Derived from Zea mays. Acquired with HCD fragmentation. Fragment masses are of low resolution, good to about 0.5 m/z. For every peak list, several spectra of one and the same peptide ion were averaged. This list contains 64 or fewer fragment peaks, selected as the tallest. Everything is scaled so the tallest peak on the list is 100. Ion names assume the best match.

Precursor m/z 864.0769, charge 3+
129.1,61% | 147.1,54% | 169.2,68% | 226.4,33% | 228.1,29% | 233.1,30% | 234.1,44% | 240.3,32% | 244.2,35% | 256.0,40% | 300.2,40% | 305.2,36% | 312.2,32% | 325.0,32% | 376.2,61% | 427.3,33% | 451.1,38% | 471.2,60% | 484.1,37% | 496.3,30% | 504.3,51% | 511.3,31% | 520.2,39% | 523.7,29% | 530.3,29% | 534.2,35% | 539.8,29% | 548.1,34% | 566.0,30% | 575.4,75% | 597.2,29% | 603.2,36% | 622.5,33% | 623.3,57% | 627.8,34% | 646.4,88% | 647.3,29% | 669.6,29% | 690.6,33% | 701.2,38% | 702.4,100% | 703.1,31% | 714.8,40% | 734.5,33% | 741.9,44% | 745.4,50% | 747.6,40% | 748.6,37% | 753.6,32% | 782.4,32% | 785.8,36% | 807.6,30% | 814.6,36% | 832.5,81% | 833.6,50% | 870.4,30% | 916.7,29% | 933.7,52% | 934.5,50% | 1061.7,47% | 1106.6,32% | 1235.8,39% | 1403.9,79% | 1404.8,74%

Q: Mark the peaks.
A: 147.1 y1 +K, 234.1 y2 +S, 305.2 y3 +A, 376.2 y4 +A, 504.3 y5 +Q, 575.4 y6 +A, 646.4 y7 +A, 745.4 y8 +V, 832.5 y9 +S, 933.7 y10 +T, 1061.7 y11 +Q, 1235.8 y13 +SS, 1403.9 y15 +PA, 300.2 b3 +GNQ, 129.1 y1-H2O, 530.3 b5-H2O, 870.4 b9-NH3, 669.6 b15-H2O^2, 702.4 y15^2 or b7, 647.3 y7 iso1, 833.6 y9 iso1, 1404.8 y15 iso1

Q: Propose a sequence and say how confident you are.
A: GNQM[Oxidation]TPGNAGSGVPASSQTSVAAQAASK
Match confidence: confident, 99%
Runners-up: none

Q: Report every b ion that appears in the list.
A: b3.